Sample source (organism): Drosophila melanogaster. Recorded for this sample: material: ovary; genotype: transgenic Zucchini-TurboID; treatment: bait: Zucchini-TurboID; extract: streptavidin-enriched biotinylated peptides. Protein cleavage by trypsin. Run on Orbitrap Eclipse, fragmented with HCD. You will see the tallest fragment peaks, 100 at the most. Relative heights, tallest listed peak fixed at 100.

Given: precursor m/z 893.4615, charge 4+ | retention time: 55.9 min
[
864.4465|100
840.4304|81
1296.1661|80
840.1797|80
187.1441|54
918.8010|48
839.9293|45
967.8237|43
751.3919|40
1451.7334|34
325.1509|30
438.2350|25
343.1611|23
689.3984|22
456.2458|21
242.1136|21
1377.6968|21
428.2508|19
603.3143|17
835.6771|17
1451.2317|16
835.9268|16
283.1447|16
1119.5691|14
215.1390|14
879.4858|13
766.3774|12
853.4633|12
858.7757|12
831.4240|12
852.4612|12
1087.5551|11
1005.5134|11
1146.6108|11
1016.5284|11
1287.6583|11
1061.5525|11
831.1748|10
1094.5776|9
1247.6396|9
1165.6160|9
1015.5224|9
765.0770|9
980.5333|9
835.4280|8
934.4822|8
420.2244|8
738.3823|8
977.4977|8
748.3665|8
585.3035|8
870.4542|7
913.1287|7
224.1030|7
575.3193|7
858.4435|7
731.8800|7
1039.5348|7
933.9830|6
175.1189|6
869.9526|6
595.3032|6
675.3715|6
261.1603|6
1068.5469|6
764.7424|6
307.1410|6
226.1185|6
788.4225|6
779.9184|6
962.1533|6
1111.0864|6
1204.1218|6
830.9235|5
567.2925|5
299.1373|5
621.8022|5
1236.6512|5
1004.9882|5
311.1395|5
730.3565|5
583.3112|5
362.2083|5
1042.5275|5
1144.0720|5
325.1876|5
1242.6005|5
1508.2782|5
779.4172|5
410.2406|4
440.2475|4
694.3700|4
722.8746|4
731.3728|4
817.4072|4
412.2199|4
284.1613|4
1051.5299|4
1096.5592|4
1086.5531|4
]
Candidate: TIPGSTIFYPSDAVSTERAVELAANTKGVC[Carbamidomethyl]FIR
Estimated confidence: very strong
Formula: C158H252N42O50S
Monoisotopic mass: 3569.8188 Da
Matched intensity: 64%
Bond coverage: 21 of 32
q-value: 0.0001
Precursor neutral mass: 3569.817 Da
Order taken from the database: T1-I2, P3-S5, S15-E21, C30-I32
Assignments: 175.1189 (y1), 187.1441 (a2), 215.1390 (b2), 224.1030 (internal PGS-H2O), 242.1136 (internal PGS), 261.1603 (internal IF), 283.1447 (internal FY-CO), 311.1395 (internal FY), 343.1611 (internal PGST), 362.2083 (internal TIF), 428.2508 (a5), 438.2350 (b5-H2O), 440.2475 (y7^2+), 456.2458 (b5), 583.3112 (y10^2+), 595.3032 (y4), 603.3143 (internal PGSTIF), 675.3715 (y12^2+), 694.3700 (y5), 731.3728 (y13-NH3^2+), 731.8800 (y13-NH3^2+ isotope), 751.3919 (y6), 764.7424 (y21^3+), 765.0770 (y21^3+ isotope), 839.9293 (y31^4+), 840.1797 (y31^4+ isotope), 840.4304 (y31^4+ 2nd isotope), 864.4465 (y24^3+), 879.4858 (y7), 918.8010 (y25^3+), 967.8237 (y26^3+), 980.5333 (y8), 1005.5134 (y27^3+), 1061.5525 (y19^2+), 1094.5776 (y9), 1111.0864 (y20^2+), 1119.5691 (y31^3+), 1146.6108 (y21^2+), 1165.6160 (y10), 1204.1218 (y22^2+), 1236.6512 (y11), 1247.6396 (y23^2+), 1377.6968 (y25^2+), 1451.2317 (y26^2+), 1451.7334 (y26^2+ isotope)